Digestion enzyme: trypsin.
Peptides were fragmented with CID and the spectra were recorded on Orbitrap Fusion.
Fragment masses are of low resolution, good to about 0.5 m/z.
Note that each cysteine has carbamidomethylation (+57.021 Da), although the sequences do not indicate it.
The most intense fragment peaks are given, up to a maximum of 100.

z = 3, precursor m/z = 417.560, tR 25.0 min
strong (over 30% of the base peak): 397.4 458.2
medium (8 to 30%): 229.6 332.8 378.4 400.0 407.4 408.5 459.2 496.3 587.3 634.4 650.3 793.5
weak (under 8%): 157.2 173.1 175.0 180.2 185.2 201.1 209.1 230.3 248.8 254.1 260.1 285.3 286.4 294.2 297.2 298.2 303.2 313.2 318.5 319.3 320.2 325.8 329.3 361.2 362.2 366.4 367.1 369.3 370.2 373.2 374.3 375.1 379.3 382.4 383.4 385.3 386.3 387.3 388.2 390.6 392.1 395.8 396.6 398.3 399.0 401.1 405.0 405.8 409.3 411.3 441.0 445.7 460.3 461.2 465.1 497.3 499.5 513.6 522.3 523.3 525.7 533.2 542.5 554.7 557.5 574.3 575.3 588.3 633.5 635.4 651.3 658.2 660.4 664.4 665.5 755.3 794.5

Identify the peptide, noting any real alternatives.
RPLEPAEPGER
Confidence: high, 99%

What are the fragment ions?
175.0 [y1], 229.6 [y4²⁺], 254.1 [b2], 294.2 [y5²⁺], 297.2 [b5²⁺], 332.8 [b6²⁺], 361.2 [y3], 378.4 [y7²⁺], 397.4 [b7²⁺], 458.2 [y4], 459.2 [y4 isotope], 496.3 [b4], 497.3 [b4 isotope], 587.3 [y5], 588.3 [y5 isotope], 664.4 [b6], 665.5 [b6 isotope], 793.5 [b7], 794.5 [b7 isotope]

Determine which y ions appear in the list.
y1, y3, y4, y5 and y7.

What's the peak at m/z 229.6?
It is y4²⁺ at m/z 229.6: the last 4 residues (PGER), charge 2+.

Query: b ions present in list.
b2, b4, b5, b6 and b7.

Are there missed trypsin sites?
No site was missed.